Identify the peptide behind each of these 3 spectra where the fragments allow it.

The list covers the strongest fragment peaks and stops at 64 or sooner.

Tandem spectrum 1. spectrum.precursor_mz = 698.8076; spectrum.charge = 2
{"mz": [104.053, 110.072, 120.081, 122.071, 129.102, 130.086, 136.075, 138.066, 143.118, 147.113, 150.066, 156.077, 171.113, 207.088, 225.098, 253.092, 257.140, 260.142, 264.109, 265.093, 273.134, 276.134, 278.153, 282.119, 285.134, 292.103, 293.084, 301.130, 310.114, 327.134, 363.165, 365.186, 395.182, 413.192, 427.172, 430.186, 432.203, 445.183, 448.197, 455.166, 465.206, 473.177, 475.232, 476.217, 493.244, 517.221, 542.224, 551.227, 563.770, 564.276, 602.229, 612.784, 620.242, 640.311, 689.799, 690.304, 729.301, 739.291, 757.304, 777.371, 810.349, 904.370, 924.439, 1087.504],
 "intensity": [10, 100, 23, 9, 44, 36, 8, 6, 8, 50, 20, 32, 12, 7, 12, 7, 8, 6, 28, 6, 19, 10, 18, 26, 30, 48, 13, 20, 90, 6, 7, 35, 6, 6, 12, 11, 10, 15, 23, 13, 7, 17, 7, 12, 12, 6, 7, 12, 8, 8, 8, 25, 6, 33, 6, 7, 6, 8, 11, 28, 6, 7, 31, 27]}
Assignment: GN[+0.9840]HYFHFQSMK - secure
Molecular formula: C64H85N17O17S
Calculated mass: 1395.6030 Da
Precursor mass error: -1.7 ppm
Source protein: Hemopexin (hpxa, A0A1S3PQV6)
Neutral mass: 1395.601 Da
Fragment assignments: 147.11 y1 +K, 278.15 y2 +M, 365.19 y3 +S, 493.24 y4 +Q, 640.31 y5 +F, 777.37 y6 +H, 924.44 y7 +F, 1087.50 y8 +Y, 612.78 y9++ +H, 310.11 b3 +GN[+0.9840]H, 473.18 b4 +Y, 620.24 b5 +F, 757.30 b6 +H, 904.37 b7 +F, 129.10 y1-H2O, 130.09 y1-NH3, 260.14 y2-H2O, 475.23 y4-H2O, 476.22 y4-NH3, 292.10 b3-H2O, 293.08 b3-NH3, 455.17 b4-H2O, 602.23 b5-H2O, 739.29 b6-H2O, 551.23 b9-H2O++, 282.12 a3, 445.18 a4, 689.80 parent-H2O++, 225.10 internal N[+0.9840]H-CO, 253.09 internal N[+0.9840]H, 257.14 internal FH-CO, 273.13 internal HY-CO, 276.13 internal FQ, 285.13 internal FH, 301.13 internal HY, 363.17 internal FQS, 413.19 internal HFQ, 432.20 internal FHF, 448.20 internal HYF, 104.05 imm M, 110.07 imm H, 120.08 imm F, 136.08 imm Y, 690.30 parent-H2O++ iso1

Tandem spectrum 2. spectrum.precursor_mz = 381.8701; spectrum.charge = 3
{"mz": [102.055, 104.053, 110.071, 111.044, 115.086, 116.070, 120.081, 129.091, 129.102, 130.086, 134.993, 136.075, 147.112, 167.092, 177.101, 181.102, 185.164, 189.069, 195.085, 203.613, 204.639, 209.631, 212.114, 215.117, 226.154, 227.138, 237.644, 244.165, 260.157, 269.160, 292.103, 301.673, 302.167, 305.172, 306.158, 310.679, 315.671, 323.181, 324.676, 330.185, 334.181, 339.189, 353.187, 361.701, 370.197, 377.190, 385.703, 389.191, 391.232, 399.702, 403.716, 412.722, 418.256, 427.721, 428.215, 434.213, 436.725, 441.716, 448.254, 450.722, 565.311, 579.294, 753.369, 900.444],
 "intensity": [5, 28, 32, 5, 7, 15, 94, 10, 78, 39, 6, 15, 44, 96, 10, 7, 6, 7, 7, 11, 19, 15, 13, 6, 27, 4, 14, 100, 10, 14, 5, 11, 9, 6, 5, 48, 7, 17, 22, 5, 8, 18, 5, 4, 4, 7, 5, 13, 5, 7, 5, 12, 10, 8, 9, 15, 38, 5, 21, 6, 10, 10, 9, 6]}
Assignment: H[+57.0215]KLEMGFPK - uncertain; or HK[+57.0215]LEMGFPK - outside chance; or [+57.0215]-HKLEMGFPK - outside chance
Source protein: Hemopexin (hpxa, A0A1S3PQV6)
Neutral mass: 1142.588 Da
Fragment assignments (top candidate): 147.11 y1 +K, 244.17 y2 +P, 391.23 y3 +F, 448.25 y4 +G, 579.29 y5 +M, 323.18 b2 +H[+57.0215]K, 565.31 b4 +LE, 753.37 b6 +MG, 377.19 b6++, 900.44 b7 +F, 450.72 b7++, 129.10 y1-H2O, 130.09 y1-NH3, 226.15 y2-H2O, 227.14 y2-NH3, 305.17 b2-H2O, 306.16 b2-NH3, 418.26 b3-H2O, 209.63 b3-H2O++, 441.72 b7-H2O++, 167.09 a1, 189.07 internal MG, 102.06 imm E, 104.05 imm M, 110.07 imm H, 120.08 imm F

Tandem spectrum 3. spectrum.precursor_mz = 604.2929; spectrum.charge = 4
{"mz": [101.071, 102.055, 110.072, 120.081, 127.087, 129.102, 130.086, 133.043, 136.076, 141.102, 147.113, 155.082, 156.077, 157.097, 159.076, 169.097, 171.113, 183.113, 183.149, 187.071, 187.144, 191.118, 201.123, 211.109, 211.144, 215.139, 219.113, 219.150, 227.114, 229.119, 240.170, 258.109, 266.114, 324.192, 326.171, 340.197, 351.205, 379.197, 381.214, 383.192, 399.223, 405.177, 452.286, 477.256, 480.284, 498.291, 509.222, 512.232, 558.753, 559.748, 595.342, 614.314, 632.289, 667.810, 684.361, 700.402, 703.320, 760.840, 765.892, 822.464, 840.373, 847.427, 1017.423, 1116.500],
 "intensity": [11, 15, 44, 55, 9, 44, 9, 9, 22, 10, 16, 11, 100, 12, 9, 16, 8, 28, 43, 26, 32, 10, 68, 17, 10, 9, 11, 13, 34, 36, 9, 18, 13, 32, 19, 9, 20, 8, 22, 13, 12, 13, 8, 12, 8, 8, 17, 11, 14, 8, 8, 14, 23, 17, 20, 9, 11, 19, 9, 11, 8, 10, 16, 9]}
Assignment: EVLGVEGPIDAAFVC[+57.0215]QDHHIAH - secure
Molecular formula: C106H160N30O33S
Calculated mass: 2413.1485 Da
Precursor mass error: -2.5 ppm
Source protein: Hemopexin (hpxa, A0A1S3PQV6)
Neutral mass: 2413.142 Da
Cleavage: one end was not made by the enzyme
Fragment assignments: 156.08 y1 +H, 227.11 y2 +A, 340.20 y3 +I, 477.26 y4 +H, 614.31 y5 +H, 1017.42 y8 +C[+57.0215]QD, 509.22 y8++, 1116.50 y9 +V, 558.75 y9++, 632.29 y10++ +F, 667.81 y11++ +A, 703.32 y12++ +A, 760.84 y13++ +D, 229.12 b2 +EV, 399.22 b4 +LG, 498.29 b5 +V, 684.36 b7 +EG, 840.37 y7-NH3, 211.11 b2-H2O, 324.19 b3-H2O, 381.21 b4-H2O, 480.28 b5-H2O, 102.06 a1, 201.12 a2, 127.09 internal GP-CO, 129.10 internal GV-CO, 155.08 internal GP, 157.10 internal GV, 159.08 internal EG-CO, 171.11 internal LG, 183.15 internal PI-CO, 187.07 internal EG, 191.12 internal AF-CO, 211.14 internal PI, 219.11 internal AF, 258.11 internal DAA, 326.17 internal PID, 383.19 internal VEGP, 405.18 internal DAAF, 101.07 imm Q, 110.07 imm H, 120.08 imm F, 133.04 imm C(cam)

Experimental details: The sample is from Salmo salar. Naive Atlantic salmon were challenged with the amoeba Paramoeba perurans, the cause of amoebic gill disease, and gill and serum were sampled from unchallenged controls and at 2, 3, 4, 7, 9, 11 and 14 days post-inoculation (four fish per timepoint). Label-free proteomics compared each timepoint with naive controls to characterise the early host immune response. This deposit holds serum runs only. The sample was digested using trypsin. Spectra were acquired by HCD fragmentation; the instrument was Q Exactive.